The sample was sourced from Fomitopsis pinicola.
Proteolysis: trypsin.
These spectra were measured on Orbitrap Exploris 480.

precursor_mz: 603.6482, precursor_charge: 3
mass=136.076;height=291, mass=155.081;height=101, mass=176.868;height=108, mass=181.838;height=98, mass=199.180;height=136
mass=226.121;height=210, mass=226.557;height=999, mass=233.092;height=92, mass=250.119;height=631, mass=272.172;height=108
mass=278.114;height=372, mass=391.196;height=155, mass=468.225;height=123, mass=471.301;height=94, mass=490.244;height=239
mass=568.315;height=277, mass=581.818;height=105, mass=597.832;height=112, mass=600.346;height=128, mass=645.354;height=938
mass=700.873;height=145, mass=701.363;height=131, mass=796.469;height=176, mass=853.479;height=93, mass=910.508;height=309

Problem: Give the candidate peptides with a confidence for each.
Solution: NYIEPGPQGGPVEAKPR
Probability correct: 0.99

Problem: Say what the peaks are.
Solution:
m/z 136.08: imm. Y
m/z 155.08: int. PG
m/z 226.12: int. PQ
m/z 250.12: a2
m/z 272.17: y2
m/z 278.11: b2
m/z 391.20: b3
m/z 471.30: y4
m/z 568.32: y11++
m/z 600.35: y5
m/z 645.35: y13++
m/z 700.87: y14-H2O++
m/z 701.36: y14-NH3++
m/z 796.47: y7
m/z 853.48: y8
m/z 910.51: y9

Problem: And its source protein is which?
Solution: GOLD domain-containing protein (FOMPIDRAFT_1160641, S8EFY7, Fomitopsis schrenkii), residues 114 to 130.